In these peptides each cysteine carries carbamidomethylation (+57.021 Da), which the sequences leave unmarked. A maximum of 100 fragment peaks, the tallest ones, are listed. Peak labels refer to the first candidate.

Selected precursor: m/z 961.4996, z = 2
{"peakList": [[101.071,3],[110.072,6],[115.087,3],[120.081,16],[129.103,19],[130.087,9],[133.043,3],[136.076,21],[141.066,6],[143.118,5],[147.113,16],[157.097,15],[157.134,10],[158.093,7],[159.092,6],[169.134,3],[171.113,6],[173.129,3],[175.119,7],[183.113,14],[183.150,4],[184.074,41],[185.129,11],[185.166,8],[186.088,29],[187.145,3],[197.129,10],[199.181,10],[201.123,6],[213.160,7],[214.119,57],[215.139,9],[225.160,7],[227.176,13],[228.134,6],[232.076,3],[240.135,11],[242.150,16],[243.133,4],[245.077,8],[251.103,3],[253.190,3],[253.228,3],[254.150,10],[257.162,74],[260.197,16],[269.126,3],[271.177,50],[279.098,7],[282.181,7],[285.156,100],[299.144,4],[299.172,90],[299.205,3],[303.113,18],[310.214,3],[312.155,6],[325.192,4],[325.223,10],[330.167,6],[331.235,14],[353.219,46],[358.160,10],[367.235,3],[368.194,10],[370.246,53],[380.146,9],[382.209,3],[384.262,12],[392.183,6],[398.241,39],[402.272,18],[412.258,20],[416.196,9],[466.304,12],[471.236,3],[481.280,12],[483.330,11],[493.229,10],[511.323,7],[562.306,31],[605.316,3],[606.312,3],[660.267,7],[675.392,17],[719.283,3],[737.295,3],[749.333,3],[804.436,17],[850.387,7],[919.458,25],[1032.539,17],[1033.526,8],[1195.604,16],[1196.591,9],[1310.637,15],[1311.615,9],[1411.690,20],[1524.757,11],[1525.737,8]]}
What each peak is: a2 (129.103); y1-NH3 (130.087); C(cam) immonium (133.043); Y immonium (136.076); y1 (147.113); b2 (157.097); int(GGA) (186.088); b3 (214.119); int(GAI) (242.150); a4 (257.162); y2 (260.197); b4 (285.156); int(GGAI) (299.172); int(CAA) (303.113); int(LTD-H2O) (312.155); int(LTD) (330.167); y3 (331.235); int(LDE) (358.160); a5 (370.246); int(TDY) (380.146); y4-H2O (384.262); int(DYL) (392.183); b5 (398.241); y4 (402.272); int(LCAA) (416.196); a6 (483.330); int(LTDY) (493.229); b6 (511.323); y5 (562.306); y6 (675.392); y7 (804.436); y8 (919.458); y9 (1032.539); y10 (1195.604); y11 (1310.637); y12 (1411.690); y13 (1524.757)
Proposed peptide: VGGAILTDYLDELCAALK
P(correct): 0.99
Error: -1.0 ppm | Matched intensity: 62% | Backbone bonds with an ion: 16 of 17 | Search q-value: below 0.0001 | Observed mass: 1920.985 Da | Stretches of unproven order: V1-G2

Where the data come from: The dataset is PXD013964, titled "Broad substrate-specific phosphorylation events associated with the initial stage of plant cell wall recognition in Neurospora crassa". The biological source of the sample is Neurospora crassa. Sample details: strain: FGSC 2489; genotype: wild type; medium: Vogel's salts, pre-grown on 2% sucrose; treatment: D-xylose; dose: 2 mM; time: 2 minute. Digestion of the proteins employed trypsin. Instrument of acquisition: Q Exactive.